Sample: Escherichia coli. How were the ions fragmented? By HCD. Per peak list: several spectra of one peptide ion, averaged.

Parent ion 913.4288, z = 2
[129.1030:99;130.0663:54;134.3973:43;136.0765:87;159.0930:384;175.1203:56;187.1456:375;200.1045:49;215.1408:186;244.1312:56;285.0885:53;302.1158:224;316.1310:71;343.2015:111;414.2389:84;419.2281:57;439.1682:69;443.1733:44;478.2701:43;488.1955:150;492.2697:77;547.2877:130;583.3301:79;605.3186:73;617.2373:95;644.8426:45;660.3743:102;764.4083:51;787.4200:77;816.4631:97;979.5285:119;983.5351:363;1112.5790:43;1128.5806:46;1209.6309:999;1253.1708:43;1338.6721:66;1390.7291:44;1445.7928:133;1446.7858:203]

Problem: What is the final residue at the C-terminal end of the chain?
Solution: R, arginine.

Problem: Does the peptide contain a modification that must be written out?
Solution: Yes, namely deamidation on Q4.

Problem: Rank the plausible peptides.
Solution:
* WDWQ(+0.98)PEPVNEALNAR (very high)

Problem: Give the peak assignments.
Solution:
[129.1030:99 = unassigned;130.0663:54 = unassigned;134.3973:43 = unassigned;136.0765:87 = unassigned;159.0930:384 = imm. W;175.1203:56 = y1;187.1456:375 = unassigned;200.1045:49 = unassigned;215.1408:186 = unassigned;244.1312:56 = unassigned;285.0885:53 = unassigned;302.1158:224 = b2;316.1310:71 = internal WQ(+0.98);343.2015:111 = unassigned;414.2389:84 = unassigned;419.2281:57 = unassigned;439.1682:69 = unassigned;443.1733:44 = unassigned;478.2701:43 = unassigned;488.1955:150 = b3;492.2697:77 = y9^2+;547.2877:130 = unassigned;583.3301:79 = unassigned;605.3186:73 = y11^2+;617.2373:95 = b4;644.8426:45 = unassigned;660.3743:102 = unassigned;764.4083:51 = unassigned;787.4200:77 = unassigned;816.4631:97 = unassigned;979.5285:119 = unassigned;983.5351:363 = y9;1112.5790:43 = y10;1128.5806:46 = unassigned;1209.6309:999 = y11;1253.1708:43 = unassigned;1338.6721:66 = y12;1390.7291:44 = unassigned;1445.7928:133 = unassigned;1446.7858:203 = unassigned]

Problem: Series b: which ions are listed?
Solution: b2, b3 and b4.